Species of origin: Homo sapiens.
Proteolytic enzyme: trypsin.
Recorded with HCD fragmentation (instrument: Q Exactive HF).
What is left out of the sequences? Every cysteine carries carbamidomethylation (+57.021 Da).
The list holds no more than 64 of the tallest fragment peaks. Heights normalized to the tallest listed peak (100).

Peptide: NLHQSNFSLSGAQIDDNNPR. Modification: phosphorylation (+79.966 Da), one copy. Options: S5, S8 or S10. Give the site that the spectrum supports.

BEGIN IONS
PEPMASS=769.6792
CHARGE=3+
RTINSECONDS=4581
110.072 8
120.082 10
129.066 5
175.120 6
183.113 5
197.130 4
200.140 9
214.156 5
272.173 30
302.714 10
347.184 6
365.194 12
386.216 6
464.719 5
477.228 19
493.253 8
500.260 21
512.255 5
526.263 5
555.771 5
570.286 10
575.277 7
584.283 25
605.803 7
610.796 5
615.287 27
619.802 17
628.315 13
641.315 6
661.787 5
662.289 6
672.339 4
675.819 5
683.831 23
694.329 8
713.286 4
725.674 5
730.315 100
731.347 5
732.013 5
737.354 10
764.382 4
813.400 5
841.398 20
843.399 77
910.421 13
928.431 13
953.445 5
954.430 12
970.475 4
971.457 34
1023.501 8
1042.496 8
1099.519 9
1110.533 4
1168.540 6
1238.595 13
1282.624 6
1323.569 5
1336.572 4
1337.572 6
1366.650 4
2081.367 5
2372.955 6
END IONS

b8++ at 464.719 and b8 at 928.431 can be matched with the modification on S10, but not with it on S8. There is a fit between b6 at 694.329, b7 at 841.398 and b8 at 928.431 and S10, and none between b6 at 694.329, b7 at 841.398 and b8 at 928.431 and S5. The site is S10, that is, NLHQSNFSLS(+79.97)GAQIDDNNPR.

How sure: very strong, 98%
Peaks accounted for:
m/z 730.315: y6
m/z 843.399: y7
m/z 971.457: y8
m/z 272.173: y2
m/z 615.287: y5
m/z 584.283: b11-H3PO4++
m/z 683.831: b13-H3PO4++
m/z 500.260: y4
m/z 841.398: b7
m/z 477.228: y8-H2O++
m/z 619.802: b12-H3PO4++
m/z 910.421: b8-H2O
m/z 1238.595: b12-H3PO4
m/z 928.431: b8
m/z 954.430: y8-NH3
m/z 365.194: b3
m/z 120.082: immonium F
m/z 1099.519: y10
m/z 200.140: a2
m/z 694.329: b6
m/z 493.253: b4
m/z 1042.496: y9
m/z 110.072: immonium H
m/z 1023.501: b9-H2O
m/z 386.216: y3
m/z 641.315: y12-H3PO4++
m/z 1337.572: b12 isotope
m/z 175.120: y1
m/z 347.184: b3-H2O
m/z 1168.540: y11-H3PO4
m/z 555.771: b10-H3PO4++
m/z 512.255: b9-H2O++
m/z 953.445: y8-H2O
m/z 464.719: b8++
m/z 129.066: internal-GA
m/z 813.400: a7
m/z 713.286: y6-NH3
m/z 1336.572: b12
m/z 1366.650: b13-H3PO4
m/z 1110.533: b10-H3PO4